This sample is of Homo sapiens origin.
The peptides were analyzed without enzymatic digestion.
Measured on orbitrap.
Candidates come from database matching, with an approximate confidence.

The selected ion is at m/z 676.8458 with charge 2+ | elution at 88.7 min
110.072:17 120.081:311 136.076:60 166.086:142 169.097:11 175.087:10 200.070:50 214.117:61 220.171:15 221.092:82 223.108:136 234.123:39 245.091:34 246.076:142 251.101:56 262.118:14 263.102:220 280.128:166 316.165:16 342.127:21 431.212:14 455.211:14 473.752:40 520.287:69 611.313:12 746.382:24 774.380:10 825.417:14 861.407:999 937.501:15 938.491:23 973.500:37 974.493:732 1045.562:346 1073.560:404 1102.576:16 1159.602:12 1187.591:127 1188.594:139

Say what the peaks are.
166.086: y1, 280.128: y2, 1102.576: y9, 251.101: b2, 520.287: b4, 746.382: b6, 861.407: b7, 431.212: b7^2+, 974.493: b8, 1073.560: b9, 1187.591: b10, 262.118: y2-H2O, 263.102: y2-NH3, 223.108: a2, 1045.562: a9, 1159.602: a10, 214.117: int(VN), 342.127: int(PED), 455.211: int(PEDI), 120.081: imm F, 136.076: imm Y, 1188.594: b10 iso1

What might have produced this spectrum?
SYIRPEDIVNF (99%)

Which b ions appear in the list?
b2, b4, b6, b7, b8, b9 and b10.

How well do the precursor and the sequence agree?
Using the theoretical m/z of 676.8459, one obtains an error of -0.1 ppm.